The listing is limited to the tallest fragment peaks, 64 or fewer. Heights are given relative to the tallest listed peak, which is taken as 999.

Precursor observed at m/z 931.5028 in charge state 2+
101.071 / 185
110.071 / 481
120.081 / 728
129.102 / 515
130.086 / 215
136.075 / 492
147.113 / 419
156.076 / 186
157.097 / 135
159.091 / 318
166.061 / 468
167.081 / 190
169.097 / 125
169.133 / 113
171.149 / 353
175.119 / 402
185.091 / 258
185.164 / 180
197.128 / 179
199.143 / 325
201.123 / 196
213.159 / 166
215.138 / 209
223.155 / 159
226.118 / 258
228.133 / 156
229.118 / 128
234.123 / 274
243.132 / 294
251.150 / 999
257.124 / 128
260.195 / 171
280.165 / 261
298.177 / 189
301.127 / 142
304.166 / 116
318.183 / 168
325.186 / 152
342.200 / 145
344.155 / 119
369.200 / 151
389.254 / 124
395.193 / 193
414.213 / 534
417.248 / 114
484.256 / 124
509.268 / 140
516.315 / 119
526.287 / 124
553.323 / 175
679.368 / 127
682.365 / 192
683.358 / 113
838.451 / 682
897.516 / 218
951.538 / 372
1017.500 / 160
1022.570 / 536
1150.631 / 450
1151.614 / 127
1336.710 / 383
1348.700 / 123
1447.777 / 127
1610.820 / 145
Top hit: IDPSLWQALGVEALGHR
Reliability: 0.99
PTMs: none
Monoisotopic mass: 1860.9846 Da
Explained intensity: 32%
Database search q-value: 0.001
Source protein: C3H1-type domain-containing protein (PCOR1329_LOCUS49703, A0ABN9UNQ8)
Residues: 173-189
Measured neutral mass: 1860.991 Da
Residues whose order the peaks leave open: I1-D2, P3-L5, G10-V11, A13-L14, G15-H16
Peak annotations: immonium Q 101.071, immonium H 110.071, immonium W 159.091, y1 175.119, a2 201.123, b2 229.118, a3 298.177, y3 369.200, b4-H2O 395.193, int. PSLW 484.256, b5 526.287, y5 553.323, y6 682.365, y8 838.451, y9 951.538, y10 1022.570, y11 1150.631, y12 1336.710

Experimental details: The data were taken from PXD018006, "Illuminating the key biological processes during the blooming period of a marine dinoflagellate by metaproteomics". Origin (species): Prorocentrum donghaiense. Experimental condition: material: cells (field phytoplankton); setting: coastal sea, dinoflagellate bloom area; extract: tryptic peptides, high-pH reversed-phase fraction. Digestion: trypsin. Measured on Q Exactive HF (HCD).